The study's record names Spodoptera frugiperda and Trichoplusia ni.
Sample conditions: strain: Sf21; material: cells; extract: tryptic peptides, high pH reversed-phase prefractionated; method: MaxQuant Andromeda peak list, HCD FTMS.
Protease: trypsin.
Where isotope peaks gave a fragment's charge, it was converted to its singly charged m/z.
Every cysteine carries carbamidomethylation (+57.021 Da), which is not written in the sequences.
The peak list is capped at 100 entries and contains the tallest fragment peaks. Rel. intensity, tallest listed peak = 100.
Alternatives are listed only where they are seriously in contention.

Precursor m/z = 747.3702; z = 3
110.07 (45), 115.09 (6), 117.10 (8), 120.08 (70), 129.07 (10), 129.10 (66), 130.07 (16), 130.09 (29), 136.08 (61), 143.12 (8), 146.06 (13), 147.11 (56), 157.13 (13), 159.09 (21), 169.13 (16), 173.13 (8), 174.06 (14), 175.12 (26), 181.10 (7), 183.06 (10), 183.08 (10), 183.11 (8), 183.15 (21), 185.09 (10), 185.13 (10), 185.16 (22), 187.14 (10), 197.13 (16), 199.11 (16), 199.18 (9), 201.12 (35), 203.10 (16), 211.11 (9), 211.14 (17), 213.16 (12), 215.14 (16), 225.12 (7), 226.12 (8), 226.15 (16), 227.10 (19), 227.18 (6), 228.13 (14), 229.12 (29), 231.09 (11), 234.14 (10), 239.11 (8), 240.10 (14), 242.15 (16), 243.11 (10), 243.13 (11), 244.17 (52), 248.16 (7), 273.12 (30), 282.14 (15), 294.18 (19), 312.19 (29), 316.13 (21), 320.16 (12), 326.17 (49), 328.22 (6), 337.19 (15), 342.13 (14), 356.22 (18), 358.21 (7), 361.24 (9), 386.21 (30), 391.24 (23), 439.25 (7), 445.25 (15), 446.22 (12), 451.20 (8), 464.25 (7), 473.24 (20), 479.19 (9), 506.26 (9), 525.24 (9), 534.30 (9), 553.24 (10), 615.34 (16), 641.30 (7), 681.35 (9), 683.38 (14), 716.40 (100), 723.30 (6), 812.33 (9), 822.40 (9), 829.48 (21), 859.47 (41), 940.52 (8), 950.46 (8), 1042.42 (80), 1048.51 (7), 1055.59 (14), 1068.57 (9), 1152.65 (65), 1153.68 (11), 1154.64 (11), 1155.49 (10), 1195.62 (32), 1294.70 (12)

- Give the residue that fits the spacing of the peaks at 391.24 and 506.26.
  The gap equals 115.02 and corresponds to aspartate (D), which has a residue mass of 115.03.

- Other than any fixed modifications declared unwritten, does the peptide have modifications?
  No modification to report.

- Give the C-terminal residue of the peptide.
  Lysine, i.e. K.

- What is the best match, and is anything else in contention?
  TENAHSTWDIQQLPLDFPK (confidence 99%)

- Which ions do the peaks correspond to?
  y1	147.11
y2	244.17
y3	391.24
y4	506.26
y6	716.40
y7	829.48
b2	231.09
b5	553.24
b9	1042.42
y1-H2O	129.10
y1-NH3	130.09
y2-H2O	226.15
y8-NH3	940.52
y9-NH3	1068.57
y9-H2O^2	534.30
b7-H2O	723.30
a2	203.10
a5	525.24
int(PLD)	326.17
int(LPLD)	439.25
int(PLDF)	473.24
Imm-H	110.07
Imm-F	120.08
Imm-W	159.09

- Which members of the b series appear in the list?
  b2, b5 and b9.